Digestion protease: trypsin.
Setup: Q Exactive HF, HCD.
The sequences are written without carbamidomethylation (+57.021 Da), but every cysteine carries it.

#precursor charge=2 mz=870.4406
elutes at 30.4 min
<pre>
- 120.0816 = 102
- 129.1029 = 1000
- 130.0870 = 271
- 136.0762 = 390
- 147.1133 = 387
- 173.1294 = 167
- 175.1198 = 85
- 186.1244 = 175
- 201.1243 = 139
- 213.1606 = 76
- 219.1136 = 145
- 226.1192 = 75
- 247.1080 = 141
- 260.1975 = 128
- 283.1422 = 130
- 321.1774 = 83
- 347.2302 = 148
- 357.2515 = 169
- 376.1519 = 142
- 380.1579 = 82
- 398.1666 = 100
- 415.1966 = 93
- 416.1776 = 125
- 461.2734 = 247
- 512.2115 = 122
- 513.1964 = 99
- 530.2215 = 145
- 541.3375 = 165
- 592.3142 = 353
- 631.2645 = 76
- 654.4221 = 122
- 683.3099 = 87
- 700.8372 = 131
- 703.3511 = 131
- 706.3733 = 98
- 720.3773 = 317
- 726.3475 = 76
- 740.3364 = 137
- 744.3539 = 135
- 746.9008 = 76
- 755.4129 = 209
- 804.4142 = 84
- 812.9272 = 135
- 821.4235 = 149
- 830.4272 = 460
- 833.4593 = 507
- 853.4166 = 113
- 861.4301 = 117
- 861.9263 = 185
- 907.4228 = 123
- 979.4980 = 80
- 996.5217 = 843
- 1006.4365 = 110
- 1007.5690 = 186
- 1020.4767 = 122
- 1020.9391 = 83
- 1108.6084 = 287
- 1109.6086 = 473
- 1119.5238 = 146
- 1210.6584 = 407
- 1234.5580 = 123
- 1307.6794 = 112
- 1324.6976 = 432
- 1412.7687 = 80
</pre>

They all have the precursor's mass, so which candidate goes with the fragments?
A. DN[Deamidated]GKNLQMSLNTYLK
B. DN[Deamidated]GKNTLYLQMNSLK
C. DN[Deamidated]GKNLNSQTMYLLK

Option: B; peptide: DN[Deamidated]GKNTLYLQMNSLK. The number of matched b and y ions is 8 for A, 18 for B and 8 for C.

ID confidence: 99%
Labelled peaks:
mz,ion
147.1133,y1
260.1975,y2
347.2302,y3
461.2734,y4
592.3142,y5
720.3773,y6
833.4593,y7
996.5217,y8
1109.6086,y9
1210.6584,y10
1324.6976,y11
755.4129,y13++
812.9272,y14++
416.1776,b4
530.2215,b5
631.2645,b6
744.3539,b7
907.4228,b8
129.1029,y1-H2O
130.0870,y1-NH3
703.3511,y6-NH3
979.4980,y8-NH3
1307.6794,y11-NH3
746.9008,y13-NH3++
804.4142,y14-NH3++
398.1666,b4-H2O
512.2115,b5-H2O
513.1964,b5-NH3
726.3475,b7-H2O
861.4301,p-H2O++
861.9263,p-NH3++
173.1294,int. SL-CO
186.1244,int. GK
201.1243,int. SL
415.1966,int. N[Deamidated]GKN
136.0762,Y immonium